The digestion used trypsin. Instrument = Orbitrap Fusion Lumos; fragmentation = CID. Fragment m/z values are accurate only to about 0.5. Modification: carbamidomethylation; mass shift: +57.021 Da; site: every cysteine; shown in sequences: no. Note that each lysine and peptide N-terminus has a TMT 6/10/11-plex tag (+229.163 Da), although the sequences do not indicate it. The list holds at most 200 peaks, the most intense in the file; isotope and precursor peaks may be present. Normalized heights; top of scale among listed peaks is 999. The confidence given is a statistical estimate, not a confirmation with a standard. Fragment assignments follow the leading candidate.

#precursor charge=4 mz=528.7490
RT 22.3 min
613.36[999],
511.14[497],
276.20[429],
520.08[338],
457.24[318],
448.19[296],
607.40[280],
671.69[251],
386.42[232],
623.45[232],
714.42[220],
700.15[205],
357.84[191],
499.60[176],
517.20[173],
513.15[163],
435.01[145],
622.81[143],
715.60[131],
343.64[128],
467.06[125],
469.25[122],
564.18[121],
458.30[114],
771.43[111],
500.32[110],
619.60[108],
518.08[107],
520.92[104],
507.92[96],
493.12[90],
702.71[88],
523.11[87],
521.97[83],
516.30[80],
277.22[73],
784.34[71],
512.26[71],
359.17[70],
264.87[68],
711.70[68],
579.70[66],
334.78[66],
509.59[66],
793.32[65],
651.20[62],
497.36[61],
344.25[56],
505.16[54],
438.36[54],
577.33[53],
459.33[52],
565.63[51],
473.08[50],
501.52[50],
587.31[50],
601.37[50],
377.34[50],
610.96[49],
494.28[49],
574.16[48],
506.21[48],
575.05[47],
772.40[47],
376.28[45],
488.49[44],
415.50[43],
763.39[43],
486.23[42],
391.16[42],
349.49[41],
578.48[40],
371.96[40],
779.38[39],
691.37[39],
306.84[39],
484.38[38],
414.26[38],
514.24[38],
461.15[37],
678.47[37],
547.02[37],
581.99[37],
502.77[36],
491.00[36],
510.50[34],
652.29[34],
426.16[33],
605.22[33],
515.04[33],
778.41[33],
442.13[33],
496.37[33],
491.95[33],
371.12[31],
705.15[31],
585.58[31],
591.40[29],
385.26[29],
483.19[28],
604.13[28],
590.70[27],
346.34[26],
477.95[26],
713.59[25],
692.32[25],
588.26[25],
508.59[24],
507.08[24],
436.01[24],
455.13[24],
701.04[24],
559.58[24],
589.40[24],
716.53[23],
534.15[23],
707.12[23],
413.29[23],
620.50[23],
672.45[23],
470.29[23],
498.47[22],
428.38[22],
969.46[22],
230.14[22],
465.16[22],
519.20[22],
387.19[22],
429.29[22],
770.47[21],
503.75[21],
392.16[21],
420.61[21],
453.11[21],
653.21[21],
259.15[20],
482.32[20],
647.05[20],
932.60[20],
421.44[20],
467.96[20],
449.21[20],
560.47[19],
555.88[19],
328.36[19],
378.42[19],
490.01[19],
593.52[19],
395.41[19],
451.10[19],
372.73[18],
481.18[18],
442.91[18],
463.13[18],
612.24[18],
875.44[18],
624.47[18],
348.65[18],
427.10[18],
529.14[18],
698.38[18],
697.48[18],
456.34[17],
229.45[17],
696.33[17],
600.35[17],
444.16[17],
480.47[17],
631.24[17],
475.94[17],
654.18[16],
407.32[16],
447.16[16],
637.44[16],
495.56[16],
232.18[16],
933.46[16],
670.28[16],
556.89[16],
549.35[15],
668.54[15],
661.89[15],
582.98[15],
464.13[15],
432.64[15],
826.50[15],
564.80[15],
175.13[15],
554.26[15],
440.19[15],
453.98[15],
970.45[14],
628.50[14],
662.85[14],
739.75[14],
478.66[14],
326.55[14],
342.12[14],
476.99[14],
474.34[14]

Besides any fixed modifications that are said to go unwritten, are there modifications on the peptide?
Yes, the following: dioxidation on W2.

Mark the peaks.
276.20	y2 +TR
391.16	y3 +D
778.41	y6 +SYH
622.81	y11^2+
671.69	y12^2+ +P
448.19	y12^3+
700.15	y13^2+ +G
359.17	b1 +E
577.33	b2 +W[Dioxidation]
714.42	b3 +H
357.84	b3^2+
771.43	b4 +G
386.42	b4^2+
435.01	b5^2+ +P
619.60	b9^2+
613.36	b14^3+
467.06	y8^2+ or y13^3+
715.60	b3 M+1
772.40	b4 M+1

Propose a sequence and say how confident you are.
EW[Dioxidation]HGPPSQGPSYHDTR
Confidence in the match: 90%

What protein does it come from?
SAFB-like transcription modulator (SLTM, Q9NWH9), residues 967 to 982.